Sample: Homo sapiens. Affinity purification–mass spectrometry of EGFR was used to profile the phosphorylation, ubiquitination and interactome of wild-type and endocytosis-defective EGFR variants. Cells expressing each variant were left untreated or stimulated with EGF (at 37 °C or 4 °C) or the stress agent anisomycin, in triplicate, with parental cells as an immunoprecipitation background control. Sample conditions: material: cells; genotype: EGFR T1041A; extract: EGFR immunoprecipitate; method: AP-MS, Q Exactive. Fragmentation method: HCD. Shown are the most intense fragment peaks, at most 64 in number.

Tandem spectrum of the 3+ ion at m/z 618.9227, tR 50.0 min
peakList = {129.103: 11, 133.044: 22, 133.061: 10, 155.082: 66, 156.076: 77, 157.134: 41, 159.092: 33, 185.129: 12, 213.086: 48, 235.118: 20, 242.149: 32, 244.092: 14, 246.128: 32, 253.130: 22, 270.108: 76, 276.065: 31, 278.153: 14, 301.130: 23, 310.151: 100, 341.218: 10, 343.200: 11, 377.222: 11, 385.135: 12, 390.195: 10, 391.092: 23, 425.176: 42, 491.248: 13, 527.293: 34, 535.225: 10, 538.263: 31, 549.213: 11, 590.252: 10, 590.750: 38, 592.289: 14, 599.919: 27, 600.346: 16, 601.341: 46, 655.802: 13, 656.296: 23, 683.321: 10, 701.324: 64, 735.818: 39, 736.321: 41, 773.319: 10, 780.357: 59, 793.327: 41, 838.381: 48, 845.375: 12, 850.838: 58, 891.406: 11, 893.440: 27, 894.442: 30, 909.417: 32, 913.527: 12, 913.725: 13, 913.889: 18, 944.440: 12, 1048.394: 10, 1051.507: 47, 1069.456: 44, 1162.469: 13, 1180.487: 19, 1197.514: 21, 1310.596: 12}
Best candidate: GPDN[Deamidated]C[Carbamidomethyl]IQC[Carbamidomethyl]AHYIDGPH
Conf.: confident
Chemical formula: C77H111N23O27S2
Theoretical neutral mass: 1853.7461 Da
Share of listed intensity explained: 65%
Protein: Epidermal growth factor receptor (EGFR, P00533)
Precursor neutral mass: 1853.746 Da
Matched peaks:
C(cam) immonium 133.04
b2 155.08
y1 156.08
internal PD 213.09
y2-H2O 235.12
internal IQ 242.15
y2 253.13
b3 270.11
internal N[Deamidated]C[Carbamidomethyl] 276.07
internal HY 301.13
y3 310.15
b4 385.14
internal DN[Deamidated]C[Carbamidomethyl] 391.09
y4 425.18
y9^2 535.23
y5 538.26
y10-H2O^2 590.25
y10-NH3^2 590.75
y15^3 599.92
y11^2 655.80
y6-H2O 683.32
y6 701.32
y12^2 735.82
y12^2 isotope 736.32
b13^2 773.32
y13^2 793.33
y7 838.38
y14^2 850.84
y8-H2O 891.41
y8 909.42
y9 1069.46
y10-NH3 1180.49
y10 1197.51
y11 1310.60